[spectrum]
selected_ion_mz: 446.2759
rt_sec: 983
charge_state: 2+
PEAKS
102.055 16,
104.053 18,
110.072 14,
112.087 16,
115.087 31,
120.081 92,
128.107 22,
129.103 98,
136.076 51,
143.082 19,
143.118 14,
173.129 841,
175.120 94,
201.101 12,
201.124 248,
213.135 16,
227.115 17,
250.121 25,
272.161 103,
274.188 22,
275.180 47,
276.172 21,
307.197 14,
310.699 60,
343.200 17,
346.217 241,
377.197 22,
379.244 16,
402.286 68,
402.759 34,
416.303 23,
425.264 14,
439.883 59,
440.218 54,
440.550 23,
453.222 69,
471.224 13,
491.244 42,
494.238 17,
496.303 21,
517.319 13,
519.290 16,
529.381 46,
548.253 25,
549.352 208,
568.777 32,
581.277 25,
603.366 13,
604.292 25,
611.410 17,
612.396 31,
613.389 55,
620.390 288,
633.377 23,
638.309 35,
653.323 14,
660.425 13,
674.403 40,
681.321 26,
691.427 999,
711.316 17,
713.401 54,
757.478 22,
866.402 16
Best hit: SIAAFKVR (0.99)
Monoisotopic mass: 890.5338 Da | Precursor error: +3.9 ppm | Bonds covered: 7 of 7 | Order taken from the database: none
Matched peaks:
* 175.120 = y(1)
* 274.188 = y(2)
* 402.286 = y(3)
* 549.352 = y(4)
* 275.180 = y(4)^2
* 620.390 = y(5)
* 310.699 = y(5)^2
* 691.427 = y(6)
* 346.217 = y(6)^2
* 402.759 = y(7)^2
* 201.124 = b(2)
* 272.161 = b(3)
* 343.200 = b(4)
* 603.366 = y(5)-17
* 674.403 = y(6)-17
* 173.129 = a(2)
* 115.087 = AA-28 internal
* 143.082 = AA internal
* 276.172 = FK internal
* 112.087 = imm. R-17
* 120.081 = imm. F

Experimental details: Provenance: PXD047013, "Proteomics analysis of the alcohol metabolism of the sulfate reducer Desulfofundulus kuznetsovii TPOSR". Taxonomy: Desulfofundulus sp. TPOSR. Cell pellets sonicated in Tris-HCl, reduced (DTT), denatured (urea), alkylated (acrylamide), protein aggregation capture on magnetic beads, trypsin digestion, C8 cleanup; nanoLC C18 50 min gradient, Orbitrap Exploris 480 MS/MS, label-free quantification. Experimental condition: strain: TPOSR (DSM 110707); genome: GCF_011393055.1; material: cells; treatment: lactate (20 mM) as electron donor; time: mid-exponential phase. Peptides were produced with trypsin as the protease. For these measurements the instrument was Orbitrap Exploris 480 and fragmentation was done by HCD.